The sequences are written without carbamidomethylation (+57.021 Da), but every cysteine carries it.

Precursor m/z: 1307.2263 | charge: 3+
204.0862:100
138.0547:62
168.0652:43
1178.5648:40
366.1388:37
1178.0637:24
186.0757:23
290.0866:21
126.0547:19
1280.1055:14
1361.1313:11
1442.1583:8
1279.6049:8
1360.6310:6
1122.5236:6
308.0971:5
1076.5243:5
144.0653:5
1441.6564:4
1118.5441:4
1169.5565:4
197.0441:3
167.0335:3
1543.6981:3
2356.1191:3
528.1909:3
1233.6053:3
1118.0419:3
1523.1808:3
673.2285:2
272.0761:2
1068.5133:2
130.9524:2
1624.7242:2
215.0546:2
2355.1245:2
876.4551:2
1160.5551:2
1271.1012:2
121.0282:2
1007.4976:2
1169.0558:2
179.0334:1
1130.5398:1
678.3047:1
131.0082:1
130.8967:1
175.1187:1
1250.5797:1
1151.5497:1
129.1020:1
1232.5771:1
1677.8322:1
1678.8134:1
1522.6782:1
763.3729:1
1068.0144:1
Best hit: YKGTAGNALMDGASQLVGEN[Glycan:HexNAc4Hex4NeuGc1]R (0.90)
Modified residues: an N-glycan of composition HexNAc4Hex4NeuGc1 on N20; Molecular formula: C156H255N33O81S; Calculated mass: 3918.6570 Da; Explained intensity: 86%; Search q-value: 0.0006; Protein: Fibrinogen beta chain (Fgb, Q8K0E8); Protein positions: 365-385; Residues the ladder does not order: Y1-A8, G12-A13, S14-V17, G18-N20
Annotated peaks: 204.0862 oxonium HexNAc, 138.0547 oxonium HexNAc fragment, 168.0652 oxonium HexNAc-2H2O, 1178.5648 Y1++ isotope, 366.1388 oxonium HexHexNAc, 1178.0637 Y1++, 186.0757 oxonium HexNAc-H2O, 290.0866 oxonium NeuGc-H2O, 1280.1055 Y2++ isotope, 1361.1313 Y3++ isotope, 1442.1583 Y4++ isotope, 1279.6049 Y2++, 1360.6310 Y3++, 1122.5236 b11, 308.0971 oxonium NeuGc, 1076.5243 Y0++, 144.0653 oxonium HexNAc fragment, 1441.6564 Y4++, 2356.1191 Y1 isotope, 528.1909 oxonium Hex2HexNAc, 1523.1808 Y5++ isotope, 2355.1245 Y1, 876.4551 b9, 1007.4976 b10, 175.1187 y1, 1250.5797 b13, 1232.5771 b13-H2O, 1677.8322 b17, 1522.6782 Y5++, 763.3729 b8

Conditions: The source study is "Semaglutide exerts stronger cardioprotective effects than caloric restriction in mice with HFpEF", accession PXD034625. The sample was taken from Mus musculus. The sample: material: blood plasma. Digestion protease: trypsin. Acquired with HCD fragmentation.